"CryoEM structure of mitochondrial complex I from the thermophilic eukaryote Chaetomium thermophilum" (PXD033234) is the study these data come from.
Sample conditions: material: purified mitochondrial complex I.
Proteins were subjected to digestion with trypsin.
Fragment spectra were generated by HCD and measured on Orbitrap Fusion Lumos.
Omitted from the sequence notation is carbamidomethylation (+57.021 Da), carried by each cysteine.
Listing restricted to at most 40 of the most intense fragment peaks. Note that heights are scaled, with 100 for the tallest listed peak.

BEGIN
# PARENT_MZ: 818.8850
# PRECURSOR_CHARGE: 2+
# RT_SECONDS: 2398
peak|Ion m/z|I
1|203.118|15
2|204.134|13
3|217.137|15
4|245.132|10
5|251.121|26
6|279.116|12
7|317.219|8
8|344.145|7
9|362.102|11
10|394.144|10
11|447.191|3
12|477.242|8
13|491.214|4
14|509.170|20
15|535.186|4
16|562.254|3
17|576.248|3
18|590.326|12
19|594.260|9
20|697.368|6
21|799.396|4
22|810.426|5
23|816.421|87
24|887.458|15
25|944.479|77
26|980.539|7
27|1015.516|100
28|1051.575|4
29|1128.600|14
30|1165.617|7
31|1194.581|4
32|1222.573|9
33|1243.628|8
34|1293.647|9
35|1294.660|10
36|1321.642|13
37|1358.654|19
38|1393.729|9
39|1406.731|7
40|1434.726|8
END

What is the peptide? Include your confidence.
FMN[Deamidated]DIAGAPELGSTGR (99%)

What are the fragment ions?
251.121 a2+, 279.116 b2+, 344.145 int N[Deamidated]DI, 362.102 int MN[Deamidated]D, 394.144 b3+, 477.242 y5+, 509.170 b4+, 590.326 y6+, 799.396 y8-NH3+, 816.421 y8+, 887.458 y9+, 944.479 y10+, 1015.516 y11+, 1128.600 y12+, 1243.628 y13+, 1358.654 y14+

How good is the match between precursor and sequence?
Error in ppm: -0.5 (calculated m/z 818.8854).

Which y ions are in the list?
y5, y6, y8, y9, y10, y11, y12, y13 and y14.

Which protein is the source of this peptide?
NADH-ubiquinone oxidoreductase 78 kDa subunit, mitochondrial (CTHT_0005960, G0RYA1, Chaetomium thermophilum), residues 197 to 212.

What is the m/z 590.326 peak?
That's y6+ at m/z 590.326, in other words the last 6 residues (LGSTGR), charge 1+.